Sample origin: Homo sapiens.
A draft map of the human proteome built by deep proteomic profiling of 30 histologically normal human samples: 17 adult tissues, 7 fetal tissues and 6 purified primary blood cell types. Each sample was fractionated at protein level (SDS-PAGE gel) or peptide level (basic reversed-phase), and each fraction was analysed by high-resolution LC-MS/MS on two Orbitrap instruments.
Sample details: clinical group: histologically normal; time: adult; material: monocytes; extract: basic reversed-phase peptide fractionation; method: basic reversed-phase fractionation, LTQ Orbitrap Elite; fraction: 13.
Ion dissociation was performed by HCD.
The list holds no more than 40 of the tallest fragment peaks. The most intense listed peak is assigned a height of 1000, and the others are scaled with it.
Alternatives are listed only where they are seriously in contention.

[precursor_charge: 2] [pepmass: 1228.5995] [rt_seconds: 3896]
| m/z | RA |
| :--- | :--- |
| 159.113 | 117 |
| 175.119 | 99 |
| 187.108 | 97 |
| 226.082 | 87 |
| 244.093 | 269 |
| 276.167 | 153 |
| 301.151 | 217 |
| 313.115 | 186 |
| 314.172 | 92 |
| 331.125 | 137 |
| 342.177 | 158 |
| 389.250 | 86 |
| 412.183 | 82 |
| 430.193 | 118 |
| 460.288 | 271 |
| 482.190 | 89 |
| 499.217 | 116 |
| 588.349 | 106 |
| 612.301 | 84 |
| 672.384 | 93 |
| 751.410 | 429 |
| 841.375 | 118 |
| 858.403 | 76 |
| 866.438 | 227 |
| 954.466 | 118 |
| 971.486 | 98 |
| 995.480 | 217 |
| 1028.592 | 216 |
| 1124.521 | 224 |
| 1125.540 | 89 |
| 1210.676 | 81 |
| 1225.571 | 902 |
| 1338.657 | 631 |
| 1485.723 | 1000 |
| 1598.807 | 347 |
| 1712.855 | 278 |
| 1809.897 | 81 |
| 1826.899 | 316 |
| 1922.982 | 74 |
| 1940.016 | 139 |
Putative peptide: SVNESLNNLFITEEDYQALRT
Estimated probability: 0.99
Other possibilities: none
Modified residues: none; Calculated monoisotopic mass: 2455.1867 Da; Explained intensity: 86%; Bond coverage: 17 of 20; From protein: Clathrin heavy chain 1 (CLTC, Q00610); Protein positions: 1462-1482; Protein's organism: Homo sapiens; Residues whose order the peaks leave open: S1-V2, S5-L6, R20-T21
Fragment matches:
  276.17 y2
  389.25 y3
  460.29 y4
  588.35 y5
  751.41 y6
  866.44 y7
  995.48 y8
  1124.52 y9
  1225.57 y10
  1338.66 y11
  1485.72 y12
  1598.81 y13
  1712.86 y14
  1826.90 y15
  187.11 b2
  301.15 b3
  430.19 b4
  858.40 b8
  971.49 b9
  412.18 b4-H2O
  499.22 b5-H2O
  612.30 b6-H2O
  841.38 b8-NH3
  159.11 a2
  226.08 int NE-H2O
  244.09 int NE
  313.12 int NES-H2O
  331.13 int NES
  342.18 int LNN